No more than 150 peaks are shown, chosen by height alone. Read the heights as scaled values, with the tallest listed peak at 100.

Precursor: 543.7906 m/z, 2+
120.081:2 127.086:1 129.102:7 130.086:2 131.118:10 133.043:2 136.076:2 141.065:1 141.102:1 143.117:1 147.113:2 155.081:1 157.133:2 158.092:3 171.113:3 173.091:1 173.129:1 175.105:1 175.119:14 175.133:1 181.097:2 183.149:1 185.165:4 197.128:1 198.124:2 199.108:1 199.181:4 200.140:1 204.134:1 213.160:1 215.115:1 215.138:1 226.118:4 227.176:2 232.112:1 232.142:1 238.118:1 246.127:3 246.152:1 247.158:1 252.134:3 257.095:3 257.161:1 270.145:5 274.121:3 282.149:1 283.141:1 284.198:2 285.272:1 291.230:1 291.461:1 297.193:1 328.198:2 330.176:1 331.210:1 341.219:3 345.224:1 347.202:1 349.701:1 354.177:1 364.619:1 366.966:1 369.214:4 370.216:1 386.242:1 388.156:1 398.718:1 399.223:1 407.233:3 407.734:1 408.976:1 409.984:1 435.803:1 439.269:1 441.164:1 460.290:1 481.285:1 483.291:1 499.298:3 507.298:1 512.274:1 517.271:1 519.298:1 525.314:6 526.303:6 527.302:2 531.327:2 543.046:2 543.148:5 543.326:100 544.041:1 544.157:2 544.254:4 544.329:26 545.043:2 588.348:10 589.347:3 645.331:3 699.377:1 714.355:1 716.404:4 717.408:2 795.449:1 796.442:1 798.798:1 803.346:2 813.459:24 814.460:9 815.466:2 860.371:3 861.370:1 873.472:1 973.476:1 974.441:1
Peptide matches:
#1 IC(+57.02)PQGAITAR [0.99]
Calculated mass: 1085.5652 Da | Share of listed intensity explained: 26% | Cleavages seen: 9 of 9 | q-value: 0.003 | Neutral mass: 1085.567 Da | Order taken from the database: none
Peak assignments: 133.043: C(cam) immonium; 158.092: y1-NH3; 175.119: y1; 246.127: a2; 246.152: y2; 257.161: y5-H2O++; 274.121: b2; 283.141: int PQG; 330.176: y3-NH3; 347.202: y3; 349.701: y7-H2O++; 354.177: int PQGA; 398.718: y8-NH3++; 407.233: y8++; 407.734: y8++ isotope; 460.290: y4; 531.327: y5; 588.348: y6; 589.347: y6 isotope; 699.377: y7-NH3; 716.404: y7; 717.408: y7 isotope; 795.449: y8-H2O; 796.442: y8-NH3; 813.459: y8; 814.460: y8 isotope; 815.466: y8 2nd isotope; 973.476: y9

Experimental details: The digesting enzyme was trypsin. Peptides were fragmented with HCD and the spectra were recorded on Q Exactive.